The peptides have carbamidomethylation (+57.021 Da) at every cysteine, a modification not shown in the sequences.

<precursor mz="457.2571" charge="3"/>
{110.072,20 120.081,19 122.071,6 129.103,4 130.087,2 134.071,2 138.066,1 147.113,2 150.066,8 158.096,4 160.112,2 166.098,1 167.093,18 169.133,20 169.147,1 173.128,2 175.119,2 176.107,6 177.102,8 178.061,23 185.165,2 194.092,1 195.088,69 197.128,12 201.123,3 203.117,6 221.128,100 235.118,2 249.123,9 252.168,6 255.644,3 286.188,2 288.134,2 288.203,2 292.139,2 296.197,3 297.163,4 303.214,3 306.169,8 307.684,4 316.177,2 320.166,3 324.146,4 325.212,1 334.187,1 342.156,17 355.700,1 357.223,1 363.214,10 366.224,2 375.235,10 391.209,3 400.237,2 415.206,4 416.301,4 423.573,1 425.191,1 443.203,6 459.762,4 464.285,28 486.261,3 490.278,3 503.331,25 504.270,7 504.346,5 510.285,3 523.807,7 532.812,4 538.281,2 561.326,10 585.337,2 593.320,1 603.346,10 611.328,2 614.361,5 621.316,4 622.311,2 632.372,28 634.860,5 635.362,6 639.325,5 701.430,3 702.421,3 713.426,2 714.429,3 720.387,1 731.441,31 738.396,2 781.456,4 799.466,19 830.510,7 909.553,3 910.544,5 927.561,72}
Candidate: TFGHPVVESLRK (prob. 0.99)
PTMs: none | Molecular formula: C62H100N18O17 | Calculated mass: 1368.7514 Da | Explained intensity: 75% | Backbone bonds with an ion: 11 of 11 | Order not shown by the fragments: none
Fragment matches:
110.072 imm H
120.081 imm F
129.103 y_1-H2O
130.087 y_1-NH3
147.113 y_1
167.093 GH-CO internal
169.133 PV-CO internal
173.128 SL-CO internal
195.088 GH internal
197.128 PV internal
201.123 SL internal
221.128 a_2
235.118 HP internal
249.123 b_2
252.168 y_4 2+
286.188 y_2-NH3
288.134 b_3-H2O
292.139 GHP internal
296.197 PVV internal
303.214 y_2
307.684 y_5-H2O 2+
320.166 b_6 2+
334.187 HPV internal
342.156 FGH internal
357.223 SLR internal
366.224 y_6 2+
391.209 GHPV internal
415.206 a_4
416.301 y_3
423.573 y_11 3+
425.191 b_4-H2O
443.203 b_4
464.285 y_8 2+
503.331 y_4
523.807 y_9-H2O 2+
532.812 y_9 2+
561.326 y_10 2+
611.328 a_6
614.361 y_5-H2O
621.316 b_6-H2O
632.372 y_5
634.860 y_11 2+
635.362 y_11 2+ M+1
639.325 b_6
713.426 y_6-H2O
720.387 b_7-H2O
731.441 y_6
738.396 b_7
830.510 y_7
909.553 y_8-H2O
927.561 y_8

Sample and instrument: Sample source (organism): Homo sapiens. Peptide fragmentation: HCD.